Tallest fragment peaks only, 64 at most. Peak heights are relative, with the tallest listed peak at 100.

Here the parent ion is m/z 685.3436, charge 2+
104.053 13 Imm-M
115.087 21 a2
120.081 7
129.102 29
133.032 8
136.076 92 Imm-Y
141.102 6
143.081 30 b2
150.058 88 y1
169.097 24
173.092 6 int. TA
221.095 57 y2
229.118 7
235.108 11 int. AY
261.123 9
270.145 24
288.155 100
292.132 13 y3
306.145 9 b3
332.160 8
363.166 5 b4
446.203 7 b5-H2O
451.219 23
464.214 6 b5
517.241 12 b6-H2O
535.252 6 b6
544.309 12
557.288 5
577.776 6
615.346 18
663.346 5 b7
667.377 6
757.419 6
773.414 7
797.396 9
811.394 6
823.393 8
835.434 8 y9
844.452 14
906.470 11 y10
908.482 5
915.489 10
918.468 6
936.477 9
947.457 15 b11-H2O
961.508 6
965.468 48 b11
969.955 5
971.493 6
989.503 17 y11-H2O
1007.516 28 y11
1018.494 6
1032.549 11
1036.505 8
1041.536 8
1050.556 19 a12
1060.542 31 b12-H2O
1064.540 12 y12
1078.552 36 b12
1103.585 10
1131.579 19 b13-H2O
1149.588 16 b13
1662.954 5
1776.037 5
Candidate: AAYGTAKSGTGIAAM (prob. 0.99)
Calculated monoisotopic mass: 1368.6708 Da | Error: +1.4 ppm | Share of listed intensity explained: 59% | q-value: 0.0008 | Species: Homo sapiens | Measured neutral mass: 1368.673 Da

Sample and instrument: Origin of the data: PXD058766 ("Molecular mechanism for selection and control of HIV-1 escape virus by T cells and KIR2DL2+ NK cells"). The study's record names Homo sapiens and Human immunodeficiency virus 1. No protease was added before measurement. Spectra were acquired on Q Exactive HF.